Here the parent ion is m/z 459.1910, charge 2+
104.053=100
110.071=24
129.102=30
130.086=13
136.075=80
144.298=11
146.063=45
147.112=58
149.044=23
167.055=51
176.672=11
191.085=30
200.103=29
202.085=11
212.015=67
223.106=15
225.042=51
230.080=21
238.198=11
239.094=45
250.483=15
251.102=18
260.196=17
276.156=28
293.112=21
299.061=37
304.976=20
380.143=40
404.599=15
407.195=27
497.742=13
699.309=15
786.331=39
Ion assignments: 147.112 (y1), 276.156 (y2), 407.195 (y3), 699.309 (y5), 786.331 (y6), 129.102 (y1-H2O), 130.086 (y1-NH3), 191.085 (a2), 380.143 (int. SYE), 104.053 (immonium M), 136.075 (immonium Y)
What it could be:
- MSYEMEK (confidence 0.99)
Chemical formula: C38H60N8O14S2
Backbone bonds with an ion: 5 of 6
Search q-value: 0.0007
From protein: DEAD-box ATP-dependent RNA helicase CshB (cshB, P54475)
Location: 418-424
Stretches of unproven order: Y3-E4

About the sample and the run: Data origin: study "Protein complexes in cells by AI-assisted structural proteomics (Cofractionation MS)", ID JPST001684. Sample species: Bacillus subtilis subsp. subtilis str. 168. Conditions of this sample: strain: 168. The proteins were cleaved with trypsin. Instrument for these spectra: Q Exactive.